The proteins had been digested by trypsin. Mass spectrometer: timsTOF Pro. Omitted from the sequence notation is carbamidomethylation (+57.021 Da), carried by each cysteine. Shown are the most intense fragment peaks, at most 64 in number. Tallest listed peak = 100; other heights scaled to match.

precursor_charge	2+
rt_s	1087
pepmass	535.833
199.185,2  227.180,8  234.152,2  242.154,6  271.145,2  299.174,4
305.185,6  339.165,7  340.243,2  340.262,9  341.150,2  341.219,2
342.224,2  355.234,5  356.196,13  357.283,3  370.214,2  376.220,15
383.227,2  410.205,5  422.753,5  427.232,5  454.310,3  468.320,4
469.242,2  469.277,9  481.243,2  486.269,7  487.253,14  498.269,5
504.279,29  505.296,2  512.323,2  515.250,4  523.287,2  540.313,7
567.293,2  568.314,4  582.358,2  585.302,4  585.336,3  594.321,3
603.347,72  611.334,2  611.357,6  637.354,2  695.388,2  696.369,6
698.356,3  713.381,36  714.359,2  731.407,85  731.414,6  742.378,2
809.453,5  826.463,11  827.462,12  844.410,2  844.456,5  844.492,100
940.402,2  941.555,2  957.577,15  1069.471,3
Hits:
  LLLQVQAASK [99%]
PTMs: none; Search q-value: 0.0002; Residues the ladder does not order: A8-K10
Identified fragments: 227.18: b2; 299.17: internal-VQA; 305.19: y3; 340.26: b3; 341.22: internal-LQV; 355.23: internal-LLQ; 356.20: internal-QVQ; 376.22: y4; 422.75: y8++; 427.23: internal-QVQA; 468.32: b4; 469.28: internal-LQVQ; 486.27: y5-H2O; 487.25: y5-NH3; 504.28: y5; 585.34: y6-H2O; 603.35: y6; 731.41: y7; 827.46: y8-NH3; 844.49: y8; 957.58: y9